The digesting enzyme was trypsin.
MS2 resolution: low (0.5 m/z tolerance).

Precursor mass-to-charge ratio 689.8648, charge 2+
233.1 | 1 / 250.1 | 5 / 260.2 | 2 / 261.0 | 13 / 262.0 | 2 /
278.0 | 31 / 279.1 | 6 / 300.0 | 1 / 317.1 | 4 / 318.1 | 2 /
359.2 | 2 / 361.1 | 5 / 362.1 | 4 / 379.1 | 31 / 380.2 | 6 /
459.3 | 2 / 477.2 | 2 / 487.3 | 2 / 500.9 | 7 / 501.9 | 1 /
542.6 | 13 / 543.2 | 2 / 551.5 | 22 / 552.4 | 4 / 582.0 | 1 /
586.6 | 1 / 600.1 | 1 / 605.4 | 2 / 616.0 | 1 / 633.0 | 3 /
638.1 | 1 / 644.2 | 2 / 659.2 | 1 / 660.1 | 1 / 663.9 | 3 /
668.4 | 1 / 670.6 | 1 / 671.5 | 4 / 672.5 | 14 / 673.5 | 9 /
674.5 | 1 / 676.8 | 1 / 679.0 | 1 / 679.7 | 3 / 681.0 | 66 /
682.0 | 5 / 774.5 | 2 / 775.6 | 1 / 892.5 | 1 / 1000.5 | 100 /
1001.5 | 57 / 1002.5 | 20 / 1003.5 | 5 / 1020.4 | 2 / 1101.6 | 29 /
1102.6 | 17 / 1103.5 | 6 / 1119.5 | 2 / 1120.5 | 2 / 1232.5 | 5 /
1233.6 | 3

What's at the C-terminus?
Lysine, K.

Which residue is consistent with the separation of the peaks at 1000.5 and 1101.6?
Measured gap 101.1 versus residue mass 101.0: a match to threonine (T).

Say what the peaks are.
y4 = 487.3, y9 = 1000.5, y9^2 = 500.9, y10 +T = 1101.6, y10^2 = 551.5, y11^2 +Y = 633.0, b2 +NY = 278.0, b3 +T = 379.1, b9 = 1020.4, b10 +V = 1119.5, b11 +I = 1232.5, y10-H2O^2 = 542.6, b2-NH3 = 261.0, b3-H2O = 361.1, b4-NH3 = 459.3, a2 = 250.1, prec-H2O^2 = 681.0, b3 iso1 = 380.2, y9 iso1 = 1001.5, y10 iso1 = 1102.6, b10 iso1 = 1120.5, b11 iso1 = 1233.6

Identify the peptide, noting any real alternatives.
NYTPETSVQVIK
Assignment confidence: secure, 99%
Competing matches: none

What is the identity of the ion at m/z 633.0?
The m/z 633.0 peak is y11^2, meaning the last 11 residues (YTPETSVQVIK), charge 2+.